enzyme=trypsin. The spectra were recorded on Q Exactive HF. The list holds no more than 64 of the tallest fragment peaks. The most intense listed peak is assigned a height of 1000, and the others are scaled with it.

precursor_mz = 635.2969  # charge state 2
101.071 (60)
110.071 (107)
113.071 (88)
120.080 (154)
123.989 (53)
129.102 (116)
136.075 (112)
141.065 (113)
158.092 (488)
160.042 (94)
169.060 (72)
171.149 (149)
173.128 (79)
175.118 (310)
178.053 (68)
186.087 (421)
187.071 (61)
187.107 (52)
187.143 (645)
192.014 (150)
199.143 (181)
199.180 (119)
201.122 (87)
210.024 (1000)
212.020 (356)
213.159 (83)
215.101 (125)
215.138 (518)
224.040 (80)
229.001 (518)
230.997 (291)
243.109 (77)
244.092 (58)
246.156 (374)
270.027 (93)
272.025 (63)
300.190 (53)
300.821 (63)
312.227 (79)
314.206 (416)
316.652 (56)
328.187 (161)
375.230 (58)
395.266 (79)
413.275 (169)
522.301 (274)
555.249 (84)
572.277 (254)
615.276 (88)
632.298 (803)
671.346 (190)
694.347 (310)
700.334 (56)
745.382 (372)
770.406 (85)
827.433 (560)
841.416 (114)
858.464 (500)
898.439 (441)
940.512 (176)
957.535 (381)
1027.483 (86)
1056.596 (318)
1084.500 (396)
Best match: NAGEGFGDFTVR
Confidence: high
Theoretical neutral mass: 1268.5786 Da
Precursor mass error: +0.5 ppm
Matched intensity: 23%
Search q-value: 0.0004
Peak identities: 158.092: a2, 898.439: y8, 186.087: b2, 1084.500: y10, 175.118: y1, 694.347: y6, 522.301: y4, 120.080: imm(F), 841.416: y7, 1027.483: y9, 243.109: b3, 169.060: b2-NH3, 244.092: internal GEG, 375.230: y3
Probable co-eluting peptide: TIVVILPSSGER, charge 2, m/z 635.87; its peaks: 215.138: b2, 314.206: b3, 413.275: b4, 632.298: y6, 745.382: y7, 858.464: y8, 957.535: y9, 1056.596: y10